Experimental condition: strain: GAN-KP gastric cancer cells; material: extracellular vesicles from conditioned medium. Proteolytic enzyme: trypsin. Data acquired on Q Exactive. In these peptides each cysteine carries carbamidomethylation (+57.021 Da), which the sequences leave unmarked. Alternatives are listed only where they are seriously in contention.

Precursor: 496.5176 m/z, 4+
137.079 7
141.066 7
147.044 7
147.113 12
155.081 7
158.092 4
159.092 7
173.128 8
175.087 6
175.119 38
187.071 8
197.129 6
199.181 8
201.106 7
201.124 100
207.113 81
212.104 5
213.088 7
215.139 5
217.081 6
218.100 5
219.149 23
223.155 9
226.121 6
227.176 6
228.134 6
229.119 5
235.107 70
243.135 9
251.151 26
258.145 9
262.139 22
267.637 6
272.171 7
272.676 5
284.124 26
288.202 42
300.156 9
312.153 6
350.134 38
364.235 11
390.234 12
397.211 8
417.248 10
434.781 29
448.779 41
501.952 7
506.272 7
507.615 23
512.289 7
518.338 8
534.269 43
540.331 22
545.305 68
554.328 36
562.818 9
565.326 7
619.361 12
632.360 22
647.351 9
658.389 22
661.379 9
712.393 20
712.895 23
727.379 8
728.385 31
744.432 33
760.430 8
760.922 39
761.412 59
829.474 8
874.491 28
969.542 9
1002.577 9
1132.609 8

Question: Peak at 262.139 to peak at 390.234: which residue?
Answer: The gap is 128.095, which matches lysine (K), residue mass 128.095.

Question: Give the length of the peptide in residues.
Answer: Residue count: 17.

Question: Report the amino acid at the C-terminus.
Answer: Lysine, K.

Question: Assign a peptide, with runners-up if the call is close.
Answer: YADLPGELHIIELEKDK (confidence 99%)

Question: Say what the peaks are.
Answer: {"147.113": "y1", "262.139": "y2", "390.234": "y3", "632.360": "y5", "874.491": "y7", "562.818": "y9^2+", "619.361": "y10^2+", "712.393": "y12^2+", "760.922": "y13^2+", "507.615": "y13^3+", "545.305": "y14^3+", "235.107": "b2", "350.134": "b3", "207.113": "a2", "284.124": "int PGE", "300.156": "int ADL", "364.235": "int LHI", "534.269": "int PGELH", "647.351": "int PGELHI", "712.895": "y12^2+ isotope"}

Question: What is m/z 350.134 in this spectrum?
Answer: The annotation at m/z 350.134 is b3, which stands for the first 3 residues (YAD), charge 1+.

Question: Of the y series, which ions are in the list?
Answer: y1, y2, y3, y5, y7, y9, y10, y12, y13 and y14.

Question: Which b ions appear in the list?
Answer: b2 and b3.